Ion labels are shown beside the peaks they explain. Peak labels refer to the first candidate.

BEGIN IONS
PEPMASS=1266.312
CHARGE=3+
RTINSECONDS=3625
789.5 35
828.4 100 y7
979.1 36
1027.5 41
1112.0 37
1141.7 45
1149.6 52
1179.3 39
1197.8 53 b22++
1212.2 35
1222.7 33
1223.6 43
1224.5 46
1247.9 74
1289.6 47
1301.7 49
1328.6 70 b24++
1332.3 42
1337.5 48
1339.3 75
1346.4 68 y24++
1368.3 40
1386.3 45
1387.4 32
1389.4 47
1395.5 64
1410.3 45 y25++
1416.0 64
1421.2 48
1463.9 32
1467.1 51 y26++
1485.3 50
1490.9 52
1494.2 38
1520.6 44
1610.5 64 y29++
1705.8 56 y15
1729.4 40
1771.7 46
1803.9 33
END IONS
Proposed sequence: SYNLVSSLIQPGQKLEFSVSDTNFDVVEFNSFGK with an M+1 precursor
Certainty: speculative, 30%
Other possibilities: SYN[+0.9840]LVSSLIQPGQKLEFSVSDTNFDVVEFNSFGK (speculative, 20%); SYNLVSSLIQ[+0.9840]PGQKLEFSVSDTNFDVVEFNSFGK (speculative, 20%); SYNLVSSLIQPGQ[+0.9840]KLEFSVSDTNFDVVEFNSFGK (speculative, 15%); none of these (speculative, 15%)
Neutral mass: 3795.914 Da (M+1 peak)

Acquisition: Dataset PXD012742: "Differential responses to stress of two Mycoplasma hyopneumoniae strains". The study covers Mesomycoplasma hyopneumoniae J and Mesomycoplasma hyopneumoniae 7448. Sample conditions: strain: 7448; treatment: control (no stress). The digestion used trypsin. The instrument in this experiment was LTQ Orbitrap Elite; ions were fragmented by CID. The fragment scans are low resolution (about ±0.5 m/z).